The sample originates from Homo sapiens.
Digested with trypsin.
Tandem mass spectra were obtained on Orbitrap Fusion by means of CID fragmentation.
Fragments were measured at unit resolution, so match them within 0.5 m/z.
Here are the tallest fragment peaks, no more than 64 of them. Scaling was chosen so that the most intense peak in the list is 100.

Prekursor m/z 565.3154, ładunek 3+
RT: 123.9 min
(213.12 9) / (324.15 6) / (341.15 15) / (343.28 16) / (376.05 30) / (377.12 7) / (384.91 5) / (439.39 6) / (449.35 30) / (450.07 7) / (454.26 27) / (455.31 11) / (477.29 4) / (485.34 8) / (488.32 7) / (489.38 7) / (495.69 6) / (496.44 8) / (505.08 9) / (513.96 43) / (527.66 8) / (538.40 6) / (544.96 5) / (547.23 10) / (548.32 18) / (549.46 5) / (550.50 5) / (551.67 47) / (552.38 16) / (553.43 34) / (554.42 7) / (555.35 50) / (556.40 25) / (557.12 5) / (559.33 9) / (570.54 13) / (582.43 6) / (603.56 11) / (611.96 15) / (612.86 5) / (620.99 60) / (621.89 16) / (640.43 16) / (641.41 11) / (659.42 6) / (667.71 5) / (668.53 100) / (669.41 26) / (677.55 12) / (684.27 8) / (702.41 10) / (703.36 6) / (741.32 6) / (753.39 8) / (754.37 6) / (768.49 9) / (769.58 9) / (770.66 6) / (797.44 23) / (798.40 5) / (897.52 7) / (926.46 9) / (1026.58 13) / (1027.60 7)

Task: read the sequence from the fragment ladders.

For precursor m/z 565.3154 and charge 3+: neutral mass 1692.924 Da.

From the C-terminus, the y series, with water plus one proton (19.018) as its origin:
y2 213.12: +194.10 = a gap consistent with G + H, or P + P
y3 341.15: +128.03 = Q
y4 454.26: +113.11 = L/I
y5 555.35: +101.09 = T
y7 797.44: +242.09 = a gap consistent with E + L/I, or N + Q
y8 926.46: +129.02 = E
Whole peptide (MH+) minus the last y ion: 767.47 = residues left unassigned

Starting from a proton (1.007), the b series reads from the N-terminus:
b1 343.28: +342.27 = L/I with the terminal +229.16
b3 553.43: +210.15 = a gap consistent with L/I + P
b4 640.43: +87.00 = S
b5 768.49: +128.06 = Q
b6 897.52: +129.03 = E
b7 1026.58: +129.06 = E

Given the precursor mass, the b ion at 1026.58 and the y ion at 555.35 break bonds that are 113.01 apart: L/I

The steps fix (tmt)-L[210.15]SQEELTLQ[194.10], where a mass stands for residues that they leave open. Each L may be isoleucine.

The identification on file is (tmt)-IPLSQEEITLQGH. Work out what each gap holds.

210.15: PL, 210.137 by calculation
194.10: GH, 194.080 by calculation
Whole peptide: calculated 1692.925 Da, measured 1692.924.

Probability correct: 0.99
Marked peaks:
- y2, 213.12
- y3-NH3, 324.15
- y3, 341.15
- b1, 343.28
- b6++, 449.35
- y4, 454.26
- y4 isotope, 455.31
- b7++, 513.96
- y9++, 527.66
- b3, 553.43
- b3 isotope, 554.42
- y5, 555.35
- p-H2O+++, 559.33
- b8++, 570.54
- b9-H2O++, 611.96
- b9++, 620.99
- b4, 640.43
- y6 or b10-H2O++, 668.53
- b10++, 677.55
- b5, 768.49
- y7, 797.44
- y7 isotope, 798.40
- b6, 897.52
- y8, 926.46
- b7, 1026.58
- b7 isotope, 1027.60